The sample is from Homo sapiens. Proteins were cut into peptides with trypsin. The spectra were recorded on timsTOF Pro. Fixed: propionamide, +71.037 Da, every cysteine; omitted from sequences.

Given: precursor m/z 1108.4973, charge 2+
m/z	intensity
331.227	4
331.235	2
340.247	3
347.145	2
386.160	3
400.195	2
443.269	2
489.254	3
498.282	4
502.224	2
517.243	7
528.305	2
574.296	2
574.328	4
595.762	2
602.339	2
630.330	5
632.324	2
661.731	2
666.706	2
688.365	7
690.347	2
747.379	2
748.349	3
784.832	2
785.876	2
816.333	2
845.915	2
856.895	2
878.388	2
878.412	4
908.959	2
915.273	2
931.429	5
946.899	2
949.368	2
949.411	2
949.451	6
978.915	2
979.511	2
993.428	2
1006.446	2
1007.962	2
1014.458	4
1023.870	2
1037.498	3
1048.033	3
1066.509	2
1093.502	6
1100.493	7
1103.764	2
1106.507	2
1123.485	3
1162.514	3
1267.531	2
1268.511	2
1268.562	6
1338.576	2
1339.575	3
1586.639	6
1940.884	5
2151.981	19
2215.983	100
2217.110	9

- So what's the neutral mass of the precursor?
  The neutral mass is 2214.980 Da, from (m/z − 1.00728) × 2.

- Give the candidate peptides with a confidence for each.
    GMSQLITM[+15.9949]ACGSCSNENALK (0.99)

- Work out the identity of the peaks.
  331.235 = y3, 517.243 = b5, 574.328 = y5, 630.330 = b6, 688.365 = y6, 784.832 = y14-18^2, 878.412 = b8, 931.429 = b9-18, 949.451 = b9, 1014.458 = y18^2, 1093.502 = y10, 1123.485 = b10, 1162.514 = b11-18, 1267.531 = b12, 1338.576 = y12, 1339.575 = y12 isotope, 1586.639 = y14, 1940.884 = y17, 2215.983 = parent

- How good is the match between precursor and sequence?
  The mass error is +2.7 ppm, as the calculated m/z is 1108.4943.

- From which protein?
  4-aminobutyrate aminotransferase, mitochondrial (ABAT, P80404), residues 154 to 173.

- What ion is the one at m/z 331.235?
  At m/z 331.235: y3, corresponding to the last 3 residues (ALK), charge 1+.

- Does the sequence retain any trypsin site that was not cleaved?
  Zero missed sites.